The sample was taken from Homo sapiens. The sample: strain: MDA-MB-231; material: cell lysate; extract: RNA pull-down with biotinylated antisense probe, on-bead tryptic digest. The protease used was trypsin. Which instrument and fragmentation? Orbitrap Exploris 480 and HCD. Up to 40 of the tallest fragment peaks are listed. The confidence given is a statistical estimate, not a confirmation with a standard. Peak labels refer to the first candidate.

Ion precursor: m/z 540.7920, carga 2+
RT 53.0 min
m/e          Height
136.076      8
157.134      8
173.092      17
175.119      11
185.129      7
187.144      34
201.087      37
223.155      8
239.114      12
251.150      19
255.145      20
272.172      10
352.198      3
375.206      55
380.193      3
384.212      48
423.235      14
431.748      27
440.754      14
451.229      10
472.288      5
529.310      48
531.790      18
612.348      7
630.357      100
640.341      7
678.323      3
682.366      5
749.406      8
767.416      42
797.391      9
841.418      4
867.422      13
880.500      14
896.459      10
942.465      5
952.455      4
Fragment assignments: 175.119: y1+; 272.172: y2+; 472.288: y4+; 529.310: y5+; 630.357: y6+; 767.416: y7+; 384.212: y7++; 880.500: y8+; 440.754: y8++; 201.087: b2+; 451.229: b4+; 255.145: y2-NH3+; 612.348: y6-H2O+; 749.406: y7-H2O+; 375.206: y7-H2O++; 431.748: y8-H2O++; 678.323: b7-H2O+; 173.092: a2+; 423.235: a4+; 531.790: parent-H2O++; 223.155: int(LH-CO); 239.114: int(HT); 251.150: int(LH); 352.198: int(LHT); 380.193: int(ELH)
Proposed sequence: AELHTGSLPR, 99%
Mods: none
Theoretical neutral mass: 1079.5724 Da
Backbone bonds with an ion: 7 of 9
Source protein: Acetyl-CoA carboxylase 1 (ACACA, Q13085)
Location: 829-838
Measured neutral mass: 1079.569 Da
Order not fixed by the main ion series: A1-E2, S7-L8